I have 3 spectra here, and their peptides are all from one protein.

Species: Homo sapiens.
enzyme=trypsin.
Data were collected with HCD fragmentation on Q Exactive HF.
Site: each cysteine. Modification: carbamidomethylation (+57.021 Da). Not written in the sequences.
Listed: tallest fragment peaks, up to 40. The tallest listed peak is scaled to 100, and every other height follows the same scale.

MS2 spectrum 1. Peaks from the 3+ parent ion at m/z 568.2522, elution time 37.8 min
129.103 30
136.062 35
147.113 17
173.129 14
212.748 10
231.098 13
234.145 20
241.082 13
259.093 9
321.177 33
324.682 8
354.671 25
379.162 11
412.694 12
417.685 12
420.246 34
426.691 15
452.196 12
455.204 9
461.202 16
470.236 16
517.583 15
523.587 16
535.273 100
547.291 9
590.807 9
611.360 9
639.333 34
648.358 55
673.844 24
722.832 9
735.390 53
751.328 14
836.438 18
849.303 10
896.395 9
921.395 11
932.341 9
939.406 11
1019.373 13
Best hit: EES[+79.9663]PSKETSLDVSSK
Assignment confidence: 99%
What each peak is: 129.10 (y1-H2O) | 147.11 (y1) | 231.10 (a2) | 234.15 (y2) | 241.08 (b2-H2O) | 259.09 (b2) | 321.18 (y3) | 324.68 (y6 2+) | 420.25 (y4) | 535.27 (y5) | 547.29 (y10 2+) | 590.81 (y11 2+) | 639.33 (y12 2+) | 648.36 (y6) | 673.84 (y13-H3PO4 2+) | 722.83 (y13 2+) | 735.39 (y7) | 836.44 (y8) | 849.30 (b7-H2O)

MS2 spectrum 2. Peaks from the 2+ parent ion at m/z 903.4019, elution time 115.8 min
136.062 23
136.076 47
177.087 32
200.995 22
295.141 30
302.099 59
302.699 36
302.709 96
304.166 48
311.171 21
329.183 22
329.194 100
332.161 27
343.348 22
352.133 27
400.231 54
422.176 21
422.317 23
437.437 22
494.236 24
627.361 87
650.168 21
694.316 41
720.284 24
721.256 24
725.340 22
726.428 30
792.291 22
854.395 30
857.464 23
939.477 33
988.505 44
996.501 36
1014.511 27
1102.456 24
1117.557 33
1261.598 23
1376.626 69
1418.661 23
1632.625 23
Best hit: S[+79.9663]PQAQEAPVNIDEGLTG
Assignment confidence: 99%
What each peak is: 177.09 (y2) | 295.14 (b3-H3PO4) | 302.10 (DEG internal) | 311.17 (PVN internal) | 329.18 (y4-H2O) | 494.24 (b5-H3PO4) | 694.32 (b7-H3PO4) | 721.26 (b6) | 792.29 (b7) | 996.50 (y10-H2O) | 1014.51 (y10) | 1102.46 (b10) | 1117.56 (b11-H3PO4) | 1418.66 (b14-H3PO4)

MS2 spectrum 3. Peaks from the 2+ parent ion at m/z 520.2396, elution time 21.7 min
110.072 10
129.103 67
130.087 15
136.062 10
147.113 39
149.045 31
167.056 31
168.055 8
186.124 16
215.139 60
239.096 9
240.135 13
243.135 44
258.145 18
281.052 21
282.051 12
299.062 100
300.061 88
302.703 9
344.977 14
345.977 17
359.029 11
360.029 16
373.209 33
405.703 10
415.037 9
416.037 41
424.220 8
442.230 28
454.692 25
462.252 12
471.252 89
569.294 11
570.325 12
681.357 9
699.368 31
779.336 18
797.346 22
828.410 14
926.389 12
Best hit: LEEKS[+79.9663]PEK
Assignment confidence: 99%
What each peak is: 129.10 (y1-H2O) | 130.09 (y1-NH3) | 147.11 (y1) | 215.14 (a2) | 243.14 (b2) | 258.15 (y2-H2O) | 373.21 (y3) | 442.23 (y4-H3PO4) | 454.69 (y7-H2O 2+) | 471.25 (precursor-H3PO4 2+) | 569.29 (b5-H3PO4) | 570.33 (y5-H3PO4) | 699.37 (y6-H3PO4) | 779.34 (y6-H2O) | 797.35 (y6) | 828.41 (y7-H3PO4) | 926.39 (y7)

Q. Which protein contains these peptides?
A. Microtubule-associated protein 1A (MAP1A, P78559).